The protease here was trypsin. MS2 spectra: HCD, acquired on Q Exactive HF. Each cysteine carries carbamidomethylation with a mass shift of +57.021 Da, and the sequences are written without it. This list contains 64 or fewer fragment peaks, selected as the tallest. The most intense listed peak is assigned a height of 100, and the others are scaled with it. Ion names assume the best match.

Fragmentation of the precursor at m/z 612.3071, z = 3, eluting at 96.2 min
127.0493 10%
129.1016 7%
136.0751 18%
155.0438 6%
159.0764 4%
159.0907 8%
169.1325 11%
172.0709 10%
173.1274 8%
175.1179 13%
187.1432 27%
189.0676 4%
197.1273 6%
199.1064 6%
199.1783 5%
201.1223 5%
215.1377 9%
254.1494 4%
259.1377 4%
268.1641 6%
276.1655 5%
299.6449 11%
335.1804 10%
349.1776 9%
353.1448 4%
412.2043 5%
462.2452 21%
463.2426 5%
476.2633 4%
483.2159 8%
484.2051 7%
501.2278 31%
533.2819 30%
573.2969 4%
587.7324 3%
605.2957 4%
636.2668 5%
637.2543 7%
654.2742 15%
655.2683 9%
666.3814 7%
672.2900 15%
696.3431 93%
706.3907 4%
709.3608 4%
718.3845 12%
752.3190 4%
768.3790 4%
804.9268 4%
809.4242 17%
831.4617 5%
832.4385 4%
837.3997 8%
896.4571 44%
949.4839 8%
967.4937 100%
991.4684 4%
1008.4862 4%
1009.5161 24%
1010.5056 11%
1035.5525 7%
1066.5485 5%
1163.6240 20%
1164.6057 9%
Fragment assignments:
mz,ion
175.1179,y1+ +R
276.1655,y2+ +T
462.2452,y3+ +W
533.2819,y4+ +A
696.3431,y5+ +Y
809.4242,y6+ +I
896.4571,y7+ +S
967.4937,y8+ +A
1066.5485,y9+ +V
1163.6240,y10+ +P
172.0709,b2+ +GN
672.2900,b7+
259.1377,y2-NH3+
949.4839,y8-H2O+
155.0438,b2-NH3+
353.1448,b4-NH3+
654.2742,b7-H2O+
655.2683,b7-NH3+
752.3190,b8-NH3+
159.0764,internal-AS
169.1325,internal-PV-CO
173.1274,internal-SI-CO
197.1273,internal-PV
199.1064,internal-PT
201.1223,internal-SI
268.1641,internal-PVA
501.2278,internal-PTSTN
136.0751,imm Y
159.0907,imm W
Candidate: GNPTSTNPVASIYAWTR (confidence 99%)
PTMs: none; Elemental formula: C81H123N23O26; Intensity explained: 67%; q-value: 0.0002; Neutral mass: 1833.899 Da; Order not fixed by the main ion series: G1-N2, P3-N7